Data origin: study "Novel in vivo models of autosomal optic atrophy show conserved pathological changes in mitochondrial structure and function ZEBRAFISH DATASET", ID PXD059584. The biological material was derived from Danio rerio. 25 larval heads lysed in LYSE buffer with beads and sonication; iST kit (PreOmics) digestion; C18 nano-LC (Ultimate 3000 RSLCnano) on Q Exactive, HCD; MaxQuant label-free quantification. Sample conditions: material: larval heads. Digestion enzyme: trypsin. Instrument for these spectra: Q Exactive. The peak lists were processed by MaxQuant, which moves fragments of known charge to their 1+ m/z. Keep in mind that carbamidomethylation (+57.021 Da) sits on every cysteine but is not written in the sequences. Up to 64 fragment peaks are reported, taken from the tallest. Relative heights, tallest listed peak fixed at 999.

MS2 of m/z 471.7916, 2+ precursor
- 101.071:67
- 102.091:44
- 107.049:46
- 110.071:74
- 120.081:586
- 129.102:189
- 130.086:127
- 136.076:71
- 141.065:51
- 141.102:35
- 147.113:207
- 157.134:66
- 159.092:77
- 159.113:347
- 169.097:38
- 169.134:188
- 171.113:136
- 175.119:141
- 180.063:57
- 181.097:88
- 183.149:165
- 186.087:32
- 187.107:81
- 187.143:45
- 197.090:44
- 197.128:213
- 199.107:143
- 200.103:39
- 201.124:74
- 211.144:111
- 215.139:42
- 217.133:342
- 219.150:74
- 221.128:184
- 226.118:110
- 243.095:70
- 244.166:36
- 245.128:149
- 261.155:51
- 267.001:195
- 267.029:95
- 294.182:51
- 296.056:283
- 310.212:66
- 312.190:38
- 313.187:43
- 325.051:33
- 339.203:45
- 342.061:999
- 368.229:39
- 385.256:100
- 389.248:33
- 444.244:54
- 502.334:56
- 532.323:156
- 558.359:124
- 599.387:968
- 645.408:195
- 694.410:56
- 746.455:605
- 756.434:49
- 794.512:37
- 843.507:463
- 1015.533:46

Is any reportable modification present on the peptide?
No, nothing to report.

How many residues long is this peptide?
8 residues.

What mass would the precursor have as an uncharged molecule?
941.569 Da, which is the difference m/z − 1.00728 multiplied by 2.

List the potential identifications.
VPTLFPLR
Match probability: 85%

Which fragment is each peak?
120.081 [imm F], 169.134 [a(2)], 175.119 [y(1)], 197.128 [b(2)], 294.182 [internal-PTL-H2O], 312.190 [internal-PTL], 368.229 [y(3)-NH3], 385.256 [y(3)], 532.323 [y(4)], 645.408 [y(5)], 746.455 [y(6)], 843.507 [y(7)]